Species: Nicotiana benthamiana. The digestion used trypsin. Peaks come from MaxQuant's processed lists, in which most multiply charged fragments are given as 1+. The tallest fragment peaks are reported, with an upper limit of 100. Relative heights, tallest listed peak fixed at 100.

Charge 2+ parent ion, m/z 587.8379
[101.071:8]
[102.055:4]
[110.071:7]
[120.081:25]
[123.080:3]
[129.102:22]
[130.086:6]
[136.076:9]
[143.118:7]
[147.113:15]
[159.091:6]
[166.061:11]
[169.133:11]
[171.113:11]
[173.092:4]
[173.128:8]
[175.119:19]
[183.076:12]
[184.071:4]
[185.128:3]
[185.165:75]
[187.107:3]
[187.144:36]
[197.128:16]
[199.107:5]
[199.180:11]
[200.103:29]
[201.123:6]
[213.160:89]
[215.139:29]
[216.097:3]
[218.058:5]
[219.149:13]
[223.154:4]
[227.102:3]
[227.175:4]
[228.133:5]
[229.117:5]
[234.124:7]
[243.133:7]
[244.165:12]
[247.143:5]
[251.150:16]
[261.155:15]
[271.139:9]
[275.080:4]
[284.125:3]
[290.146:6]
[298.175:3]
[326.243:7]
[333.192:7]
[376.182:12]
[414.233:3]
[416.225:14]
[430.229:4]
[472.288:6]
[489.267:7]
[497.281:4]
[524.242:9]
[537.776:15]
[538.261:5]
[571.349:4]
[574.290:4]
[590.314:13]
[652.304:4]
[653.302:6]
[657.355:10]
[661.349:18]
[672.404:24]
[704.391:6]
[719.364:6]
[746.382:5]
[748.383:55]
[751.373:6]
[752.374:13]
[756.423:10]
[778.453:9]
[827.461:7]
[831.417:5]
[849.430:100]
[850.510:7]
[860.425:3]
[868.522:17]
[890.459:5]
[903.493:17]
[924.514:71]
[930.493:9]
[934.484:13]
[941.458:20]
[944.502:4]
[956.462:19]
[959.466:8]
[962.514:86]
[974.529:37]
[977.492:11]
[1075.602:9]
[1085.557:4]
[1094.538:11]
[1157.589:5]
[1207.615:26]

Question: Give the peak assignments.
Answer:
* 129.102 = y1-H2O
* 130.086 = y1-NH3
* 147.113 = y1
* 185.165 = a2
* 187.107 = y2-NH3
* 213.160 = b2
* 261.155 = y3
* 326.243 = b3
* 376.182 = y4
* 489.267 = y5
* 590.314 = y6
* 661.349 = y7
* 748.383 = y8
* 831.417 = y9-H2O
* 849.430 = y9
* 944.502 = y10-H2O
* 962.514 = y10
* 1075.602 = y11

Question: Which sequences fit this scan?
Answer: VLITSATLDGGK 0.99

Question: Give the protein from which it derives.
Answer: RNA helicase (LOC104226229, A0A1U7WCU6, Nicotiana sylvestris), residues 153 to 164; it is shared, with other genes numbering 2.

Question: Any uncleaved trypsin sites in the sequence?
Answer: No site was missed.

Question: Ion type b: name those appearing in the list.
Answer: b2 and b3.